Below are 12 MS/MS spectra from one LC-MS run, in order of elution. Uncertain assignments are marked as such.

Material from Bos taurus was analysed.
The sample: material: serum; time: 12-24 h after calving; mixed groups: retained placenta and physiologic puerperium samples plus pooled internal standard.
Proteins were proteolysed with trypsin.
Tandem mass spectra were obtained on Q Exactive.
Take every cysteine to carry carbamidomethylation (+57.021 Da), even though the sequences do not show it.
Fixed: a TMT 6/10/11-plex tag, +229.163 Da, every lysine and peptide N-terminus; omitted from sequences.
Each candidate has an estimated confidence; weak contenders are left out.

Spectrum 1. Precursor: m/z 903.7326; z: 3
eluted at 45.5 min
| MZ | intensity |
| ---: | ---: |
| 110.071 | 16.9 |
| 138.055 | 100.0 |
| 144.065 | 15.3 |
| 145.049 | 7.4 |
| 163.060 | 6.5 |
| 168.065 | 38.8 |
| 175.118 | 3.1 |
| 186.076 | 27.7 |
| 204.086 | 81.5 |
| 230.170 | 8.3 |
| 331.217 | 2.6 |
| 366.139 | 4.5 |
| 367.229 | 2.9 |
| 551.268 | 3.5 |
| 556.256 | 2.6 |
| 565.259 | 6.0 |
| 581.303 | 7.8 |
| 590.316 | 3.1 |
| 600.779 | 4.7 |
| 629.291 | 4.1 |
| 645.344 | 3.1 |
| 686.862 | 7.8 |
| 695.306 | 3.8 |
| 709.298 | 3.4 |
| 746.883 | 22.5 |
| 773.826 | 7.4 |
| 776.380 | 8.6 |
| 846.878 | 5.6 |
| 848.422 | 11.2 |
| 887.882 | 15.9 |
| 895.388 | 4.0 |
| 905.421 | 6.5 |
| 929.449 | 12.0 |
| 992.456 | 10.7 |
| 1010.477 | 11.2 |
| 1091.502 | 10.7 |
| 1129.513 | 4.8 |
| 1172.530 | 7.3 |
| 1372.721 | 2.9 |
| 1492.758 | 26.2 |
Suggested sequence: HLN[Glycan:HexNAc3Hex5]DTFSAR, probable, 90%
Theoretical neutral mass: 2708.1749 Da; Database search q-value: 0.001; Measured neutral mass: 2708.176 Da; Order taken from the database: L2-D4, T5-A8
Marked peaks: 110.071: Imm-H, 138.055: oxonium HexNAc fragment, 144.065: oxonium HexNAc fragment, 168.065: oxonium HexNAc-2H2O, 175.118: y1, 186.076: oxonium HexNAc-H2O, 204.086: oxonium HexNAc, 230.170: tag ion, 366.139: oxonium HexHexNAc, 367.229: b1, 581.303: y5, 645.344: Y0++, 746.883: Y1++, 848.422: Y2++, 929.449: Y3++, 1010.477: Y4++, 1091.502: Y5++, 1492.758: Y1

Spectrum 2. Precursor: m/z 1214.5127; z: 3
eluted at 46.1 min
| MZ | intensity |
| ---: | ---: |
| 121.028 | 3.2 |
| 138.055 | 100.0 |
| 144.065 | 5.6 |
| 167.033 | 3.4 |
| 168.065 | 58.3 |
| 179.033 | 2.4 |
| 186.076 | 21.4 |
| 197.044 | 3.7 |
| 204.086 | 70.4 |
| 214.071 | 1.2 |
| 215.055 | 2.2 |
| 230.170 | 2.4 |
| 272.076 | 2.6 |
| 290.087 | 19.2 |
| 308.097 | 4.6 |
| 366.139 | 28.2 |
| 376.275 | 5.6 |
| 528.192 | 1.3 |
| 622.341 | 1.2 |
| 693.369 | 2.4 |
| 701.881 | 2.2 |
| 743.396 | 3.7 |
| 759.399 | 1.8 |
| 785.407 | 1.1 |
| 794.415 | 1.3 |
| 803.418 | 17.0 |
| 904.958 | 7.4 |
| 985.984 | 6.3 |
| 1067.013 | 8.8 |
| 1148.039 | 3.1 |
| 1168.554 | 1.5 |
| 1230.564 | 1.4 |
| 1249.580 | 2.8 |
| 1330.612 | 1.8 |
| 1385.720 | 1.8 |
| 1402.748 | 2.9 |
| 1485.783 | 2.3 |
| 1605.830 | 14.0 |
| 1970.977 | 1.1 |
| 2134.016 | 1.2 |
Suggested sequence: N[Glycan:HexNAc4Hex5NeuGc2]ATQHMDK as its M+2 isotope, probable, 90%
Theoretical neutral mass: 3638.5063 Da; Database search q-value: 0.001; Measured neutral mass: 3640.516 Da (M+2 peak); Order taken from the database: N1-Q4, M6-D7
Marked peaks: 138.055: oxonium HexNAc fragment, 144.065: oxonium HexNAc fragment, 168.065: oxonium HexNAc-2H2O, 186.076: oxonium HexNAc-H2O, 204.086: oxonium HexNAc, 230.170: tag ion, 290.087: oxonium NeuGc-H2O, 308.097: oxonium NeuGc, 366.139: oxonium HexHexNAc, 376.275: y1, 528.192: oxonium Hex2HexNAc, 622.341: y3, 701.881: Y0++, 759.399: y4, 803.418: Y1++, 904.958: Y2++, 985.984: Y3++, 1067.013: Y4++, 1148.039: Y5++, 1402.748: Y0, 1605.830: Y1, 1970.977: Y3

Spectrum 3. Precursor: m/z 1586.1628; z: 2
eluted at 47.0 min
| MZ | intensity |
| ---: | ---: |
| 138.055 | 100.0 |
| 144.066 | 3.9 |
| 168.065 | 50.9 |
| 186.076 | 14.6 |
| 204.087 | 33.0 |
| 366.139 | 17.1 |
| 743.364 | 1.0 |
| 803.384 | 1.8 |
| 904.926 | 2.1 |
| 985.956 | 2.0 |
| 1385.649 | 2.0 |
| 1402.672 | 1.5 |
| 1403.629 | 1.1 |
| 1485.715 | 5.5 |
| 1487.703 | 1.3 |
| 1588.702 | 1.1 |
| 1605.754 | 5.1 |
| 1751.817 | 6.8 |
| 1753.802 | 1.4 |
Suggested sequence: not identified
Measured neutral mass: 3170.311 Da

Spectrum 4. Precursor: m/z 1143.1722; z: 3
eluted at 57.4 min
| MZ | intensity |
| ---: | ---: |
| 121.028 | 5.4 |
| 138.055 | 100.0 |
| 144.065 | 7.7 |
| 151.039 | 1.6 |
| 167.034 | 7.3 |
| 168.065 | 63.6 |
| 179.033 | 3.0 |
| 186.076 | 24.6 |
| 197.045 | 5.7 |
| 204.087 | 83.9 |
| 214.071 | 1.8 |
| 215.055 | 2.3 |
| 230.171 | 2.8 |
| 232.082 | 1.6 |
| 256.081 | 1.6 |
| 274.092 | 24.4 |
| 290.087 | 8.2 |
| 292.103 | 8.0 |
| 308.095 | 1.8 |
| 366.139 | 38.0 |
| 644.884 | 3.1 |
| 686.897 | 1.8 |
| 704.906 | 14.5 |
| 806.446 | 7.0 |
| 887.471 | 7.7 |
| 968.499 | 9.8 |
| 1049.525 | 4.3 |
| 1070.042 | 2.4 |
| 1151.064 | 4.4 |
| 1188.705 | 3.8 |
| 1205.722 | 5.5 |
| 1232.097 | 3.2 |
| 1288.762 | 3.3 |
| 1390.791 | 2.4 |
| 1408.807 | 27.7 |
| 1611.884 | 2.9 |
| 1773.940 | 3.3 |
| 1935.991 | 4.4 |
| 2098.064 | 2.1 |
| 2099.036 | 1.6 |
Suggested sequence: no peptide assigned
Measured neutral mass: 3426.495 Da

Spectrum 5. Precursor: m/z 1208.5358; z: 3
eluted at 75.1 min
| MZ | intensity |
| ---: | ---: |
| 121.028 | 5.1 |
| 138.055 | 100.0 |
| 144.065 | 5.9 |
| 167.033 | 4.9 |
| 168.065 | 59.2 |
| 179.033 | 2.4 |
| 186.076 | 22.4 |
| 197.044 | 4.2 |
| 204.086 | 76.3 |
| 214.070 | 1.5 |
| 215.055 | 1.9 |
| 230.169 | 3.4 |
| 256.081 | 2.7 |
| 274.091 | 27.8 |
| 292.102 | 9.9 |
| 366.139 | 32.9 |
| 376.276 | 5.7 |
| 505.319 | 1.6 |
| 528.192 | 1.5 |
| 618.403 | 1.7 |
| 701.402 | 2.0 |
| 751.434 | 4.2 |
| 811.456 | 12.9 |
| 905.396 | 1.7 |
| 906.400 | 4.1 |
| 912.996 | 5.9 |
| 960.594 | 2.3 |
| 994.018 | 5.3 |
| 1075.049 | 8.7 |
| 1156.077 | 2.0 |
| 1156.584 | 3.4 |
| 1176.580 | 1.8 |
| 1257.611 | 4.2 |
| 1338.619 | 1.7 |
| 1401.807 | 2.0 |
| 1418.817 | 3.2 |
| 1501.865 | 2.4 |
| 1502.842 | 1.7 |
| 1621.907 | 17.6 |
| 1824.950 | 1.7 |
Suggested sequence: N[Glycan:HexNAc4Hex5NeuAc2]DTQILEK, probable, 90%
Theoretical neutral mass: 3622.5907 Da; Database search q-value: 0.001; Measured neutral mass: 3622.586 Da; Order taken from the database: N1-D2, T3-I5
Marked peaks: 138.055: oxonium HexNAc fragment, 144.065: oxonium HexNAc fragment, 168.065: oxonium HexNAc-2H2O, 186.076: oxonium HexNAc-H2O, 204.086: oxonium HexNAc, 230.169: tag ion, 274.091: oxonium NeuAc-H2O, 292.102: oxonium NeuAc, 366.139: oxonium HexHexNAc, 376.276: y1, 505.319: y2, 528.192: oxonium Hex2HexNAc, 618.403: y3, 811.456: Y1++, 912.996: Y2++, 960.594: y6, 994.018: Y3++, 1075.049: Y4++, 1156.077: Y5++, 1156.584: Y5++ 13C, 1418.817: Y0, 1621.907: Y1, 1824.950: Y2

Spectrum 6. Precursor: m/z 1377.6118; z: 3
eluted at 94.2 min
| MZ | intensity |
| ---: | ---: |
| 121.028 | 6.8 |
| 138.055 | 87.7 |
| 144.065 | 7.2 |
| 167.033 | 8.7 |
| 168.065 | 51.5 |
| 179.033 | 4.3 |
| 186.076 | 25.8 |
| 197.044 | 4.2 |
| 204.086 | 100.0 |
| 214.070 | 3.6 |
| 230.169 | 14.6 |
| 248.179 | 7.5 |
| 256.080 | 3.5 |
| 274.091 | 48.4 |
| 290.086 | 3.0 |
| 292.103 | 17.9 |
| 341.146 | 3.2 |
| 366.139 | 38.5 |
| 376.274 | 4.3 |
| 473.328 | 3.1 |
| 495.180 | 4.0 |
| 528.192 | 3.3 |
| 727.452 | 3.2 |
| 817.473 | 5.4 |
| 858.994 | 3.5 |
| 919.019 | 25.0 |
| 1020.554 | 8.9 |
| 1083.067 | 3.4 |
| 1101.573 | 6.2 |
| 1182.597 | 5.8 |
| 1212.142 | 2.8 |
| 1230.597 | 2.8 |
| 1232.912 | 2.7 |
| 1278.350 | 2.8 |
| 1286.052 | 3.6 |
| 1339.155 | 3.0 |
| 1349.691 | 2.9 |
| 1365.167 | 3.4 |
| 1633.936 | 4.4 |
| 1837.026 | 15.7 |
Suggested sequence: LAEALTTSQN[Glycan:HexNAc4Hex5NeuAc3]K as its M+1 isotope, probable, 90%
Theoretical neutral mass: 4128.8131 Da; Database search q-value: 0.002; Measured neutral mass: 4129.814 Da (M+1 peak); Order taken from the database: L1-L5, T6-N10
Marked peaks: 138.055: oxonium HexNAc fragment, 144.065: oxonium HexNAc fragment, 168.065: oxonium HexNAc-2H2O, 186.076: oxonium HexNAc-H2O, 204.086: oxonium HexNAc, 230.169: tag ion, 274.091: oxonium NeuAc-H2O, 292.103: oxonium NeuAc, 366.139: oxonium HexHexNAc, 376.274: y1, 528.192: oxonium Hex2HexNAc, 727.452: b5, 817.473: Y0++, 919.019: Y1++, 1020.554: Y2++, 1101.573: Y3++, 1182.597: Y4++, 1633.936: Y0, 1837.026: Y1

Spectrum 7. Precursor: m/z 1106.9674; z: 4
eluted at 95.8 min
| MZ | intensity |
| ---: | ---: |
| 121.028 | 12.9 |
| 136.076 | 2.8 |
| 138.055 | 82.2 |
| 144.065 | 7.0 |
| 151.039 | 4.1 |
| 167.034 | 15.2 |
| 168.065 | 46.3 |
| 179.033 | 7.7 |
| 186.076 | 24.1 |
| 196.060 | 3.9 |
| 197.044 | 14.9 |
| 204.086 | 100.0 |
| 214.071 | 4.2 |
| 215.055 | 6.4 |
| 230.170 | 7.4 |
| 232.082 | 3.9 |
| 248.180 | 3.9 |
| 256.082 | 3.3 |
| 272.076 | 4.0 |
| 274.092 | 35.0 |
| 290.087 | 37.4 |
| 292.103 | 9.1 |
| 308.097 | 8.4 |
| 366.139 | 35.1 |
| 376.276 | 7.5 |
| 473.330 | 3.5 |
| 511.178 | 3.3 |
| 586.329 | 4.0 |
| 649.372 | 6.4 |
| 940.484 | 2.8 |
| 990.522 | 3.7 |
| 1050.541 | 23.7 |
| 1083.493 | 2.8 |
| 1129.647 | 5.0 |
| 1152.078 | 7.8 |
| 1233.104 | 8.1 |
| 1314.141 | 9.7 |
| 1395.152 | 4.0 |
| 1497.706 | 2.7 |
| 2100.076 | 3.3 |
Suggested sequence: unknown
Measured neutral mass: 4423.840 Da

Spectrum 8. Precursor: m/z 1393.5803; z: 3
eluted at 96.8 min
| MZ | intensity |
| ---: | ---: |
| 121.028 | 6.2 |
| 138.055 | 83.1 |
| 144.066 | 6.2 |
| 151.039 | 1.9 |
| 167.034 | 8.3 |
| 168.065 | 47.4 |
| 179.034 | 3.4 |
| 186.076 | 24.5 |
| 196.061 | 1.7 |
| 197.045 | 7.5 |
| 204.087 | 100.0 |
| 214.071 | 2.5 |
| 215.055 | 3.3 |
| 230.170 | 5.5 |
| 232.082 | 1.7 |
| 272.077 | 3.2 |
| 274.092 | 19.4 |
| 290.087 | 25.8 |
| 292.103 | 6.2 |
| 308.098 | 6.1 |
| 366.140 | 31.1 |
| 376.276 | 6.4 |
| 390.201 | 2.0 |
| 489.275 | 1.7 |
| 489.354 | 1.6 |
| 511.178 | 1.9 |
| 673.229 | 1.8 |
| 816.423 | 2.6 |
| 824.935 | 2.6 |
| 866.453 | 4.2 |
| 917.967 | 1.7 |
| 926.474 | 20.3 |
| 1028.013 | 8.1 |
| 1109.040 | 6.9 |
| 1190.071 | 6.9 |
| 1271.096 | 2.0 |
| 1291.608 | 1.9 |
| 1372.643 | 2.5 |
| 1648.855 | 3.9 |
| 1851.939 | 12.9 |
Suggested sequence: CVYN[Glycan:HexNAc4Hex5NeuAc1NeuGc2]CSFIK as its M+2 isotope, probable, 90%
Theoretical neutral mass: 4175.7096 Da; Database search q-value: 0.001; Measured neutral mass: 4177.719 Da (M+2 peak); Order taken from the database: Y3-F7
Marked peaks: 138.055: oxonium HexNAc fragment, 144.066: oxonium HexNAc fragment, 168.065: oxonium HexNAc-2H2O, 186.076: oxonium HexNAc-H2O, 204.087: oxonium HexNAc, 230.170: tag ion, 274.092: oxonium NeuAc-H2O, 290.087: oxonium NeuGc-H2O, 292.103: oxonium NeuAc, 308.098: oxonium NeuGc, 366.140: oxonium HexHexNAc, 376.276: y1, 390.201: b1, 489.275: b2, 489.354: y2, 824.935: Y0++, 866.453: y5-NH3, 926.474: Y1++, 1028.013: Y2++, 1109.040: Y3++, 1190.071: Y4++, 1271.096: Y5++, 1648.855: Y0, 1851.939: Y1

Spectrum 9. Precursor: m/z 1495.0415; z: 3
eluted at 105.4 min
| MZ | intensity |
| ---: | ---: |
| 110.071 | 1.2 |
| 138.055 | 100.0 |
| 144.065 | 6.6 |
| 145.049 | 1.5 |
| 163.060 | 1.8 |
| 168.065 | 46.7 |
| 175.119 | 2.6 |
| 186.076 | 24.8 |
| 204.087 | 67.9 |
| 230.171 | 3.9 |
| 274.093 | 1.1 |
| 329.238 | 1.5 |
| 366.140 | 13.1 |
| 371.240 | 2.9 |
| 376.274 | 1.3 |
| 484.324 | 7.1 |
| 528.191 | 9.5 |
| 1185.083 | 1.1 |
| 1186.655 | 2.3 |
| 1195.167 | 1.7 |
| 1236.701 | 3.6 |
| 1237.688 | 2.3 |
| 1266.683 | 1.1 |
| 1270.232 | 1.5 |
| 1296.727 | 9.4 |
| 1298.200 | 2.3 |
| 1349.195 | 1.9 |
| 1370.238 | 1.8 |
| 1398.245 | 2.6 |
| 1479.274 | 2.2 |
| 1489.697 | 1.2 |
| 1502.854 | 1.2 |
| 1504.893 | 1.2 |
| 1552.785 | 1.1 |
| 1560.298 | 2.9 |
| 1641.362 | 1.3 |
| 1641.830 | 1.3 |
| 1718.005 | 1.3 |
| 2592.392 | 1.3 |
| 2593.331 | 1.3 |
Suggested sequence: VTNETLTLTFTVLQDIPVR carrying about 2093 Da of N-glycan of unsettled composition, taking the precursor as the M+1 isotope peak, probable, 90%
Measured neutral mass: 4482.103 Da
Marked peaks: 138.055: oxonium HexNAc fragment, 144.065: oxonium HexNAc fragment, 168.065: oxonium HexNAc-2H2O, 175.119: y1, 186.076: oxonium HexNAc-H2O, 204.087: oxonium HexNAc, 230.171: tag ion, 329.238: b1, 366.140: oxonium HexHexNAc, 371.240: y3, 484.324: y4, 528.191: oxonium Hex2HexNAc, 1296.727: Y1++, 1479.274: Y3++, 1502.854: y13

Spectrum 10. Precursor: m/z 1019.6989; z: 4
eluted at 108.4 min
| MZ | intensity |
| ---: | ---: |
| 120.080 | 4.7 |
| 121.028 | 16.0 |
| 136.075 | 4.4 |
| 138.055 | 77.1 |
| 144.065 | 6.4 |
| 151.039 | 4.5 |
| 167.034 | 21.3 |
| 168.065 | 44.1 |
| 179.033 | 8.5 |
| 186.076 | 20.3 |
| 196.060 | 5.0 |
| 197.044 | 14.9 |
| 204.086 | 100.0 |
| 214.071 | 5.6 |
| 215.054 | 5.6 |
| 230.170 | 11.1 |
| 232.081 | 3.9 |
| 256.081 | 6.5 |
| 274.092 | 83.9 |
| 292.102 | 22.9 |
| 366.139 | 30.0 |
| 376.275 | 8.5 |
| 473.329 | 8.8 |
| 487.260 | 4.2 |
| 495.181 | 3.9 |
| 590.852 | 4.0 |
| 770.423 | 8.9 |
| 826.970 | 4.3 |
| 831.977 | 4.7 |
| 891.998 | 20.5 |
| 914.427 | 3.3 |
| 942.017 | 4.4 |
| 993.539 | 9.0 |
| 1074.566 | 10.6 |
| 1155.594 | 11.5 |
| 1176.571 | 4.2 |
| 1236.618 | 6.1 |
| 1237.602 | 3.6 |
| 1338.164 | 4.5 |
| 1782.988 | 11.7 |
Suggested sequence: unknown
Measured neutral mass: 4074.766 Da

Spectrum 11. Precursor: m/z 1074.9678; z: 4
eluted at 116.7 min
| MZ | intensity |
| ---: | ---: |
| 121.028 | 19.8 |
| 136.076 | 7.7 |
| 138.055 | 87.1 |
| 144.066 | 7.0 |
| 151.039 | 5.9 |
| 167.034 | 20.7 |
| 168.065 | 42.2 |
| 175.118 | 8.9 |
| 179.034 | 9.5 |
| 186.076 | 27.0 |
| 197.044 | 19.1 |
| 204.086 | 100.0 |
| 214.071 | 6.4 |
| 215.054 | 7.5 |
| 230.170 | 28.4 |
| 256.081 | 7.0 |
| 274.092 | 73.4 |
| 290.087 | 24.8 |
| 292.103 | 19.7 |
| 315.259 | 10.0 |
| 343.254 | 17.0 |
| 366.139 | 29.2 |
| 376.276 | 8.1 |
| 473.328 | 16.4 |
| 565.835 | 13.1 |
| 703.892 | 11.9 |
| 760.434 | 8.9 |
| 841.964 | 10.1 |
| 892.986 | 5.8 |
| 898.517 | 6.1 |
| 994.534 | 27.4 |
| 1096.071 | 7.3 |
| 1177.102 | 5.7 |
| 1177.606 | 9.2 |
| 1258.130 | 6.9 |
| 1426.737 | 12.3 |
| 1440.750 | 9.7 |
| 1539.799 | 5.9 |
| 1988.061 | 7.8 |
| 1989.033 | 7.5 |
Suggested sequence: unknown
Measured neutral mass: 4295.842 Da

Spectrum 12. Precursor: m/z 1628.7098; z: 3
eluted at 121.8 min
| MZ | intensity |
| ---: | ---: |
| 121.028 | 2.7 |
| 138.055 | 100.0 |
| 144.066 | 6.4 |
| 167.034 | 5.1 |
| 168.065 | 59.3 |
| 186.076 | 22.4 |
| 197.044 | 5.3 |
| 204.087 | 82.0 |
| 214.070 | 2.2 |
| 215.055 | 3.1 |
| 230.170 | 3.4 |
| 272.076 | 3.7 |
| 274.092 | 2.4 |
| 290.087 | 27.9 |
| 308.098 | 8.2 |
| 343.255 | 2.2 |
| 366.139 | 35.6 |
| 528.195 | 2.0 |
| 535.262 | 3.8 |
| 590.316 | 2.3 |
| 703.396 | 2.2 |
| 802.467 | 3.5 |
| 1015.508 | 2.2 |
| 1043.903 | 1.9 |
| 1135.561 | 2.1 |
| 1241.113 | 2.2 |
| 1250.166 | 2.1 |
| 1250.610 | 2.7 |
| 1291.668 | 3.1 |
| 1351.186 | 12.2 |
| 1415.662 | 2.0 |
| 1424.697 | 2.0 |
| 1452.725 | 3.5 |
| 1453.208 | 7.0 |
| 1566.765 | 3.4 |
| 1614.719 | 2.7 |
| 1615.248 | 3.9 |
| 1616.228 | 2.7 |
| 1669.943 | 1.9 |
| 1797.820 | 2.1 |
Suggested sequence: LSCLVTNLASYDGLNISWSR carrying about 2385 Da of N-glycan of unsettled composition, taking the precursor as the M+1 isotope peak, probable, 90%
Measured neutral mass: 4883.108 Da
Marked peaks: 138.055: oxonium HexNAc fragment, 144.066: oxonium HexNAc fragment, 168.065: oxonium HexNAc-2H2O, 186.076: oxonium HexNAc-H2O, 204.087: oxonium HexNAc, 230.170: tag ion, 343.255: b1, 366.139: oxonium HexHexNAc, 528.195: oxonium Hex2HexNAc, 535.262: y4, 590.316: b3, 703.396: b4, 802.467: b5, 1351.186: Y1++, 1452.725: Y2++